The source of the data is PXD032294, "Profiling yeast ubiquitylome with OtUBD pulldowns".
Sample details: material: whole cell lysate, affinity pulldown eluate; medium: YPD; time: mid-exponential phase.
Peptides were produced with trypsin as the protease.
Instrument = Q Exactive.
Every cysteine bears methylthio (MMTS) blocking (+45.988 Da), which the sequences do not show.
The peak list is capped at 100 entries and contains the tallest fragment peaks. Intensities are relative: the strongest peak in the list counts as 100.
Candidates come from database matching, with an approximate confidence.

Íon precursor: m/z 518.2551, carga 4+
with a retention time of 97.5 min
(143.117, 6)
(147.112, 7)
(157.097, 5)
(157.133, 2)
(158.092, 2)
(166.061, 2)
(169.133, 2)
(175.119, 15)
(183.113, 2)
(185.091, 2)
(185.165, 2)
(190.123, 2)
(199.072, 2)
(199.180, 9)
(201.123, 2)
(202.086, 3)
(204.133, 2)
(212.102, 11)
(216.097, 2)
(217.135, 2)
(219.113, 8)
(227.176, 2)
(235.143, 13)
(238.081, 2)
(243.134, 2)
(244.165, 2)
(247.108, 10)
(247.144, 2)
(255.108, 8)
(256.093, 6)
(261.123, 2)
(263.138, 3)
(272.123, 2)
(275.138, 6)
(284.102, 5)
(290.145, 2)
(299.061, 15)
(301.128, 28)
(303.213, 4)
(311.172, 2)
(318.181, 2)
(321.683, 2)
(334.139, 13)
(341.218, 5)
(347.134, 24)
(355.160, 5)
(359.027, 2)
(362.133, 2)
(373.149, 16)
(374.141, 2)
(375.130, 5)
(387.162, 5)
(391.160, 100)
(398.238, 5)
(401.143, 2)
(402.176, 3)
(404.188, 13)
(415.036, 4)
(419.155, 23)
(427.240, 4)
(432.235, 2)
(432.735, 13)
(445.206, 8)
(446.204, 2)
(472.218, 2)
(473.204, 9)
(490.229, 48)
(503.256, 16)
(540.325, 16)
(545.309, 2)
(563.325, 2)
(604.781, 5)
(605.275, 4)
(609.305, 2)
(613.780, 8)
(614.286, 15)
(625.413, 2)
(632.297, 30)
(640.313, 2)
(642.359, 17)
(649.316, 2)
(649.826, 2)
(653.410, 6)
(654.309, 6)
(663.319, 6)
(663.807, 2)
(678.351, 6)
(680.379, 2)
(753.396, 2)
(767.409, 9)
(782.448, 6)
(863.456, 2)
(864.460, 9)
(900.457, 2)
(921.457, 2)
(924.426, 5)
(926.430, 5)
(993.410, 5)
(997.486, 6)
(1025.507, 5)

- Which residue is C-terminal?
  Arginine, i.e. R.

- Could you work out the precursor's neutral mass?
  First m/z − 1.00728, then × 4: 2068.991 Da.

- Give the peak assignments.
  {"y1 +R": 175.119, "y2 +D": 290.145, "y3 +N": 404.188, "y4 +V": 503.256, "y5 +E": 632.297, "b2 +YH": 301.128, "b3 +T": 402.176, "b10++": 613.780, "b11++ +V": 663.319, "y1-NH3": 158.092, "y3-NH3": 387.162, "y5-H2O": 614.286, "b10-H2O++": 604.781, "b11-H2O++": 654.309, "internal PNV": 311.172}

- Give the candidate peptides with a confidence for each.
  YHTFLSEHPNVIEVNDR
Certainty: 99%

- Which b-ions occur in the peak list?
  b2, b3, b10 and b11.

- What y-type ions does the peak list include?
  y1, y2, y3, y4 and y5.